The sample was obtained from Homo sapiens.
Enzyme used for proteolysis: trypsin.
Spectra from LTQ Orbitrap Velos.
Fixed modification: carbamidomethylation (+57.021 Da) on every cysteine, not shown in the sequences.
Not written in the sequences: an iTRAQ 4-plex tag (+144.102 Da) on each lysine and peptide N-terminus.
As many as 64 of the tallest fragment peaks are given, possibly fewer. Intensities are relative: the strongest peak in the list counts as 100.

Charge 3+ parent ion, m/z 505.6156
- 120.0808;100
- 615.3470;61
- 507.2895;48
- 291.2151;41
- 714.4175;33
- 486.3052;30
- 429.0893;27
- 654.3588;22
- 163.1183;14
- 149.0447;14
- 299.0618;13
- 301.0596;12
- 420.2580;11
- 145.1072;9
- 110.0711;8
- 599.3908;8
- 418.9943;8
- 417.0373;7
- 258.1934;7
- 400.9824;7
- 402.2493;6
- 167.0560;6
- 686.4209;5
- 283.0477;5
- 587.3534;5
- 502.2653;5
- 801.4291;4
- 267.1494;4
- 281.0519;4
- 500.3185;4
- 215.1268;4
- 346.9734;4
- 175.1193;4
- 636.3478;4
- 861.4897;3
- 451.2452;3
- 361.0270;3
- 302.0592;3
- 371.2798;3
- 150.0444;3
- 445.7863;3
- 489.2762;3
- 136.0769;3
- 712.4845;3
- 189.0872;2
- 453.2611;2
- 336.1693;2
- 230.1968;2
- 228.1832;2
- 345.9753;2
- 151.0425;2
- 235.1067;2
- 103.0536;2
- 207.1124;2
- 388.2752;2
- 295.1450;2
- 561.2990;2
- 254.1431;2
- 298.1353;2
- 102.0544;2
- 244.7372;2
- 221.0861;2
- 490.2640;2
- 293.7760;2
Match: LLDEVFFSEK
ID confidence: firm
PTMs: only the fixed ones; Molecular formula: C66[13C]6H111N13[15N]2O20; Mass error: -1.5 ppm; Backbone bonds with an ion: 9 of 9; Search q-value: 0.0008; Protein: Proteasome subunit alpha type-4 (PSMA4, P25789); Order not shown by the fragments: none
Fragment matches:
immonium E 102.0544
immonium F 120.0808
internal-FS-28 207.1124
a1 230.1968
internal-FS 235.1067
b1 258.1934
internal-FF-28 267.1494
y1 291.2151
internal-FF 295.1450
b2 371.2798
y2-18 402.2493
y2 420.2580
b3 486.3052
y3-18 489.2762
y3-17 490.2640
y3 507.2895
a4 587.3534
b4 615.3470
y4-18 636.3478
y4 654.3588
a5 686.4209
b5 714.4175
y5 801.4291
b6 861.4897